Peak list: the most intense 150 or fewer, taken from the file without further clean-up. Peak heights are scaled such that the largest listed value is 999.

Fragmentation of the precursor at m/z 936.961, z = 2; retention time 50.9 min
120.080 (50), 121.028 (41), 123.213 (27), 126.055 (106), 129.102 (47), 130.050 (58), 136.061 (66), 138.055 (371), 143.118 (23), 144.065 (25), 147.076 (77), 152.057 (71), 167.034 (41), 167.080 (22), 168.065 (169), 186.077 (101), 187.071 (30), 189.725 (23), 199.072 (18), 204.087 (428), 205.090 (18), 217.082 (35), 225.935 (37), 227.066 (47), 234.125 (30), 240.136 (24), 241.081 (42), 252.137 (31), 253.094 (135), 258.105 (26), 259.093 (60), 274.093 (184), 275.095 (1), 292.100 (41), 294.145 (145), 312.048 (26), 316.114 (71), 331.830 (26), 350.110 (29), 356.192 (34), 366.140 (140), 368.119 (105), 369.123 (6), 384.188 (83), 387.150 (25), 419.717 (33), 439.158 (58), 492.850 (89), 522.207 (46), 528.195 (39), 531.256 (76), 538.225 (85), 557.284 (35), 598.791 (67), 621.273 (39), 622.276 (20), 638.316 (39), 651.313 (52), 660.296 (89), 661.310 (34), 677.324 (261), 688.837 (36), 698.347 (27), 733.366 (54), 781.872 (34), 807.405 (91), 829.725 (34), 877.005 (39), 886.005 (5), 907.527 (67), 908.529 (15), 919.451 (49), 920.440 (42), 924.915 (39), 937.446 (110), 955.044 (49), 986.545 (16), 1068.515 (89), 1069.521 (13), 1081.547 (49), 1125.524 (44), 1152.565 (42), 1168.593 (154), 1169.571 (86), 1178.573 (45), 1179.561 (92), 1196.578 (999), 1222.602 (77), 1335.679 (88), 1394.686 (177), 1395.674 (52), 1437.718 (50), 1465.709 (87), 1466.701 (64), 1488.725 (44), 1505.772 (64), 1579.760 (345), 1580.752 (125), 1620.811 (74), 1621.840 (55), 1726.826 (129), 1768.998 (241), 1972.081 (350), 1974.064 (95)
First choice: DHDAVLRFNGAPTANFQ, 0.99
Modified residues: none
Molecular formula: C82H121N25O26
Monoisotopic mass: 1871.8915 Da
Matched intensity: 49%
Backbone bonds with an ion: 13 of 16
Taxon: Homo sapiens
Neutral mass: 1871.907 Da
Stretches of unproven order: D1-H2, F8-N9, P12-T13
Matched peaks:
147.076,y1 +Q
294.145,y2 +F
677.324,y6
1222.602,y11
1335.679,y12 +L
1505.772,y14 +AV
1620.811,y15 +D
253.094,b2 +DH
368.119,b3 +D
439.158,b4 +A
538.225,b5 +V
651.313,b6 +L
807.405,b7 +R
1068.515,b9 +FN
1125.524,b10 +G
1196.578,b11 +A
598.791,b11++
1394.686,b13 +PT
1465.709,b14 +A
733.366,b14++
1579.760,b15 +N
1726.826,b16 +F
130.050,y1-NH3
660.296,y6-NH3
350.110,b3-H2O
1178.573,b11-H2O
1179.561,b11-NH3
638.316,b12-H2O++
688.837,b13-H2O++
781.872,b15-NH3++
1437.718,a14
187.071,int. DA
384.188,int. PTAN
531.256,int. PTANF
120.080,F immonium
369.123,b3 isotope
1069.521,b9 isotope
1466.701,b14 isotope
1580.752,b15 isotope

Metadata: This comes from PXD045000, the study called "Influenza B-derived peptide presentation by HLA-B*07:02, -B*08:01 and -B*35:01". Sample source (organism): Homo sapiens. Recorded for this sample: strain: C1R.B*35:01; material: B-lymphoblastoid cells; genotype: transfected with HLA-B*35:01; treatment: uninfected; extract: HLA class I peptides immunopurified with W6/32 antibody; fraction: pool 9. Digestion enzyme: none used. Acquisition was done on Q Exactive.